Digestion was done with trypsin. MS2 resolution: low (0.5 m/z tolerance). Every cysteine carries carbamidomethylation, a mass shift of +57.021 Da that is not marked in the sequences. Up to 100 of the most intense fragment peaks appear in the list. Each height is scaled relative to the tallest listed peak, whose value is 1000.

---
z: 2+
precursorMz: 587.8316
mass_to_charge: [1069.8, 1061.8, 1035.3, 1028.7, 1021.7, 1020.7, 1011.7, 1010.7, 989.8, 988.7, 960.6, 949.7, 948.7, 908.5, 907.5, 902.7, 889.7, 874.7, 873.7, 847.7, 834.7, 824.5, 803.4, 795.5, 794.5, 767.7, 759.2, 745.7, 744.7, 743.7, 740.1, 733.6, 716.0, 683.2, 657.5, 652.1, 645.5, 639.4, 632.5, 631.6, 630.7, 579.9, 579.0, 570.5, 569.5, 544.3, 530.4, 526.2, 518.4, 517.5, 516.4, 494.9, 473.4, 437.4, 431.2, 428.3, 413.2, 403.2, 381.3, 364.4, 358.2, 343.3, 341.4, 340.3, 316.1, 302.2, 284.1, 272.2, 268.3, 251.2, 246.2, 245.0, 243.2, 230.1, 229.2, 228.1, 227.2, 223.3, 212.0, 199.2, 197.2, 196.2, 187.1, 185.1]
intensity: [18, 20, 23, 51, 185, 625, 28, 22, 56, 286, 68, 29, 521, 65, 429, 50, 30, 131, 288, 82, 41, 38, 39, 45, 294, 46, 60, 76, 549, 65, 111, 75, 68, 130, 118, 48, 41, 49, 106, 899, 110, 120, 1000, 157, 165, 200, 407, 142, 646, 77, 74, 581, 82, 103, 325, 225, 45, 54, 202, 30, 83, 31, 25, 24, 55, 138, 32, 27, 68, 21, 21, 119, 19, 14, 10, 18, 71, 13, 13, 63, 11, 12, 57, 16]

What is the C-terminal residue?
Residue: lysine (K).

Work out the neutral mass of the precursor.
Computed: 1173.649 Da. Method: (m/z − 1.00728) × 2.

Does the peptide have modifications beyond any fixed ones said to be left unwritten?
Yes. Modification(s): a heavy SILAC label on K10.

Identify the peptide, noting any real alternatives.
DADEILHLIK(+8) - 99%

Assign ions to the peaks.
{"b_2": 187.1, "y_2": 268.3, "b_3-H2O": 284.1, "b_3": 302.2, "y_3-NH3": 364.4, "y_3": 381.3, "a_4": 403.2, "b_4-H2O": 413.2, "y_7-H2O++": 428.3, "b_4": 431.2, "y_7++": 437.4, "y_8++": 494.9, "y_4": 518.4, "y_9++": 530.4, "b_5": 544.3, "prec-H2O++": 579.0, "y_5": 631.6, "y_5 iso1": 632.5, "b_6-H2O": 639.4, "b_6": 657.5, "y_6": 744.7, "y_6 iso1": 745.7, "b_7": 794.5, "b_7 iso1": 795.5, "y_7": 873.7, "y_7 iso1": 874.7, "b_8-H2O": 889.7, "b_8": 907.5, "b_8 iso1": 908.5, "y_8": 988.7, "y_8 iso1": 989.8, "b_9": 1020.7, "b_9 iso1": 1021.7}

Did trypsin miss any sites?
None were missed.

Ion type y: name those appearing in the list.
y2, y3, y4, y5, y6, y7, y8 and y9.

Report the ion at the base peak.
For m/z 579.0, the assignment is prec-H2O++: the whole peptide after loss of water.

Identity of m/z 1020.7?
m/z 1020.7 corresponds to b_9, i.e. the first 9 residues (DADEILHLI), charge 1+.